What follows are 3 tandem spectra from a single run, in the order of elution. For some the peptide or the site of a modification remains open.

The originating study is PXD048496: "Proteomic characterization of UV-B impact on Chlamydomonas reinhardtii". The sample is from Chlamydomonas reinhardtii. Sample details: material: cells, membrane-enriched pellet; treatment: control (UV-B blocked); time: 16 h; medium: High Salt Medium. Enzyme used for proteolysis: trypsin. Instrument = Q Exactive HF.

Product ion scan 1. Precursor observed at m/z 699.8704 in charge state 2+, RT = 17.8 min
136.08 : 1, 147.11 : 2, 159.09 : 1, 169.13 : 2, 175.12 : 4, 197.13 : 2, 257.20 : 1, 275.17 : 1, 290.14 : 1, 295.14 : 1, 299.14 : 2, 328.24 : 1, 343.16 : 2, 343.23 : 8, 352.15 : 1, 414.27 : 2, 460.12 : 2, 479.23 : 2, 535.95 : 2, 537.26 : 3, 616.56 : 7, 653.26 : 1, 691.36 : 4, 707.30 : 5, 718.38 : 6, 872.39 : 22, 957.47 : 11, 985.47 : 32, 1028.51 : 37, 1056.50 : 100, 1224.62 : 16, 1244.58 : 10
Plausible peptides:
  (+27.99)-SGSNLRDNLAPVK: 35%
Ions assigned:
136.08 : 1 <?>, 147.11 : 2 <y1>, 159.09 : 1 <?>, 169.13 : 2 <PV-CO internal>, 175.12 : 4 <?>, 197.13 : 2 <PV internal>, 257.20 : 1 <?>, 275.17 : 1 <?>, 290.14 : 1 <?>, 295.14 : 1 <?>, 299.14 : 2 <?>, 328.24 : 1 <?>, 343.16 : 2 <DNL internal>, 343.23 : 8 <y3>, 352.15 : 1 <?>, 414.27 : 2 <y4>, 460.12 : 2 <?>, 479.23 : 2 <?>, 535.95 : 2 <?>, 537.26 : 3 <?>, 616.56 : 7 <?>, 653.26 : 1 <?>, 691.36 : 4 <precursor-NH3²⁺>, 707.30 : 5 <?>, 718.38 : 6 <?>, 872.39 : 22 <b8>, 957.47 : 11 <a9>, 985.47 : 32 <b9>, 1028.51 : 37 <a10>, 1056.50 : 100 <b10>, 1224.62 : 16 <?>, 1244.58 : 10 <?>

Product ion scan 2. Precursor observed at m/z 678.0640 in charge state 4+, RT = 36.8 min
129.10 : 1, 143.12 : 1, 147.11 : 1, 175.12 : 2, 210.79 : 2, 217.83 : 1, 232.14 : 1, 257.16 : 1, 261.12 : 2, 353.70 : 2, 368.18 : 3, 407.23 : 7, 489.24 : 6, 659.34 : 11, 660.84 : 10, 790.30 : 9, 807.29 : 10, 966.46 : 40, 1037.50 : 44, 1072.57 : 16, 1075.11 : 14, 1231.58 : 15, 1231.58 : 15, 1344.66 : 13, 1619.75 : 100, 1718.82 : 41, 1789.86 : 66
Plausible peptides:
  TGAM(+15.99)NSGDGIAVGW(+31.99)LGHASFKDQEGR: 35%
Ions assigned:
129.10 : 1 <?>, 143.12 : 1 <?>, 147.11 : 1 <?>, 175.12 : 2 <y1>, 210.79 : 2 <?>, 217.83 : 1 <?>, 232.14 : 1 <y2>, 257.16 : 1 <?>, 261.12 : 2 <?>, 353.70 : 2 <?>, 368.18 : 3 <?>, 407.23 : 7 <?>, 489.24 : 6 <y4>, 659.34 : 11 <?>, 660.84 : 10 <?>, 790.30 : 9 <?>, 807.29 : 10 <b9>, 966.46 : 40 <y8>, 1037.50 : 44 <y9>, 1072.57 : 16 <?>, 1075.11 : 14 <?>, 1231.58 : 15 <?>, 1231.58 : 15 <y11>, 1344.66 : 13 <y12>, 1619.75 : 100 <y14>, 1718.82 : 41 <y15>, 1789.86 : 66 <y16>

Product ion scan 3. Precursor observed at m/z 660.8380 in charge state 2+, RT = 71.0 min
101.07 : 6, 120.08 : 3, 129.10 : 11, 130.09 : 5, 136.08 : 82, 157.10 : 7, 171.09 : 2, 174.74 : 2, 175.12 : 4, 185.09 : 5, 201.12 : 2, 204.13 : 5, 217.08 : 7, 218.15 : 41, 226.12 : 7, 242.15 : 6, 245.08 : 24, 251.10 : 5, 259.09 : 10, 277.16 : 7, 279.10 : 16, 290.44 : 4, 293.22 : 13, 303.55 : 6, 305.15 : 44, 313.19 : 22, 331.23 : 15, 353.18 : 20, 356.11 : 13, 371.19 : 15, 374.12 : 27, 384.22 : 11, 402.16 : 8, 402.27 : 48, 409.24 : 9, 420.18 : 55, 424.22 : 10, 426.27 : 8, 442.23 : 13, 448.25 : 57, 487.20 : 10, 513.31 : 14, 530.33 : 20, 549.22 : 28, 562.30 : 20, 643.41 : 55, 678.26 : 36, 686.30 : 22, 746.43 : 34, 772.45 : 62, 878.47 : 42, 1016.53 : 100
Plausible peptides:
  (+27.99)-LYDEELQAIAK: 90%
Ions assigned:
101.07 : 6 <immonium Q>, 120.08 : 3 <?>, 129.10 : 11 <y1-H2O>, 130.09 : 5 <y1-NH3>, 136.08 : 82 <immonium Y>, 157.10 : 7 <?>, 171.09 : 2 <?>, 174.74 : 2 <?>, 175.12 : 4 <?>, 185.09 : 5 <?>, 201.12 : 2 <y2-NH3>, 204.13 : 5 <?>, 217.08 : 7 <DE-CO internal>, 218.15 : 41 <y2>, 226.12 : 7 <?>, 242.15 : 6 <LQ internal>, 245.08 : 24 <DE internal>, 251.10 : 5 <YD-CO internal>, 259.09 : 10 <EE internal>, 277.16 : 7 <a2>, 279.10 : 16 <YD internal>, 290.44 : 4 <?>, 293.22 : 13 <?>, 303.55 : 6 <?>, 305.15 : 44 <b2>, 313.19 : 22 <LQA internal>, 331.23 : 15 <y3>, 353.18 : 20 <ELQ-H2O internal>, 356.11 : 13 <DEE-H2O internal>, 371.19 : 15 <ELQ internal>, 374.12 : 27 <DEE internal>, 384.22 : 11 <QAIA internal>, 402.16 : 8 <b3-H2O>, 402.27 : 48 <y4>, 409.24 : 9 <?>, 420.18 : 55 <b3>, 424.22 : 10 <?>, 426.27 : 8 <LQAI internal>, 442.23 : 13 <ELQA internal>, 448.25 : 57 <?>, 487.20 : 10 <DEEL internal>, 513.31 : 14 <?>, 530.33 : 20 <y5>, 549.22 : 28 <b4>, 562.30 : 20 <?>, 643.41 : 55 <y6>, 678.26 : 36 <b5>, 686.30 : 22 <?>, 746.43 : 34 <?>, 772.45 : 62 <y7>, 878.47 : 42 <?>, 1016.53 : 100 <y9>